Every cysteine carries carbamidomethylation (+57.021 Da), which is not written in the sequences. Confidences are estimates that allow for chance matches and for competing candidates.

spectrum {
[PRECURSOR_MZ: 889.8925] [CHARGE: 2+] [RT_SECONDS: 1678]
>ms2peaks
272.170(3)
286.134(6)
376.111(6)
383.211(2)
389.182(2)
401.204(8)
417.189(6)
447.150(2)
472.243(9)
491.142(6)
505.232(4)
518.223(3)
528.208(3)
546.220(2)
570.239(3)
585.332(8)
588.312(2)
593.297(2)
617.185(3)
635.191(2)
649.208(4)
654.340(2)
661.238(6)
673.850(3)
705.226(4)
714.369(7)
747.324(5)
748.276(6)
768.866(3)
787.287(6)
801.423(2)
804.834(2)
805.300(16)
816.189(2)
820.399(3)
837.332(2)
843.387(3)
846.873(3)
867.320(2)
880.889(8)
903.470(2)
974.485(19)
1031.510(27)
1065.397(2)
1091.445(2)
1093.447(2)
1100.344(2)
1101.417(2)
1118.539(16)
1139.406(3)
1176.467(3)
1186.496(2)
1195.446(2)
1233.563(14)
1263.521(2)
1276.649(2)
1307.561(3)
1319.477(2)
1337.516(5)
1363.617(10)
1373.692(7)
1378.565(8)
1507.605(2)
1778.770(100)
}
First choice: AVDMEDSGPYEIAEPR, 99%
Molecular formula: C75H115N19O29S
Precursor mass error: -7.0 ppm
Share of listed intensity explained: 75%
Backbone bonds with an ion: 11 of 15
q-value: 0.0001
From protein: Myosin-2 (PDIGIT_LOCUS6387, A0A9W4XIM7)
Residues: 1501-1516
Precursor neutral mass: 1777.770 Da
Specificity: one end was not made by the enzyme
Residues whose order the peaks leave open: A1-V2, M4-E5, P9-Y10, P15-R16
Ions assigned: {"y2": 272.170, "b3": 286.134, "internal DME": 376.111, "y3": 401.204, "y4": 472.243, "internal DMED": 491.142, "a5": 518.223, "b5-H2O": 528.208, "b5": 546.220, "y5": 585.332, "b6": 661.238, "y6": 714.369, "y13++": 747.324, "b7": 748.276, "b8-H2O": 787.287, "y14++": 804.834, "b8": 805.300, "prec-H2O++": 880.889, "y8": 974.485, "y9": 1031.510, "b10": 1065.397, "y10": 1118.539, "b11-H2O": 1176.467, "y11": 1233.563, "b12": 1307.561, "b13": 1378.565, "b14": 1507.605, "prec": 1778.770}

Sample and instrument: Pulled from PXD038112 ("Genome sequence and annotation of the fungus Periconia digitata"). The analysed material came from Periconia digitata. Conditions of this sample: strain: Y3 (CNCM I-4278); material: mycelium. Digested with trypsin. The mass spectrometer was timsTOF Pro.